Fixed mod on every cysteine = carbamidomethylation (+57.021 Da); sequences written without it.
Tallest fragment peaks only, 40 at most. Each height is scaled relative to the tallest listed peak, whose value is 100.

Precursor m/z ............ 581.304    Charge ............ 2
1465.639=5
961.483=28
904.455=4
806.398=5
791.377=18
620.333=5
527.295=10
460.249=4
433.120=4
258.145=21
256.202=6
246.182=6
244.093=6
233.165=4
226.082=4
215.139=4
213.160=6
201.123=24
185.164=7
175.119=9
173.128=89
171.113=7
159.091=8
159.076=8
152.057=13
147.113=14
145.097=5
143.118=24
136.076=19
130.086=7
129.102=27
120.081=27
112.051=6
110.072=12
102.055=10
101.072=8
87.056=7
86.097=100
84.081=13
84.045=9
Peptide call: SLGLSDDDIVK
Match probability: 99%
Also possible: none found
Modified residues: none; Elemental formula: C49H84N12O20; Theoretical neutral mass: 1160.5925 Da; Matched intensity: 67%; Observed mass: 1160.593 Da
Annotation:
ion	m/z
immonium K-NH3	84.081
immonium L/I	86.097
y1-H2O	129.102
y1-NH3	130.086
int LG-CO	143.118
y1	147.113
int LG	171.113
a2	173.128
int IV-CO	185.164
b2	201.123
int IV	213.160
y2	246.182
b3	258.145
int SDDD	433.120
y7	791.377
y8	904.455
y9	961.483

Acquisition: The sample material stems from Mus musculus. Sample conditions: strain: NOD; material: pancreatic islets. Digestion was done with trypsin. Which instrument? timsTOF. The peak lists were processed by MaxQuant, which moves fragments of known charge to their 1+ m/z.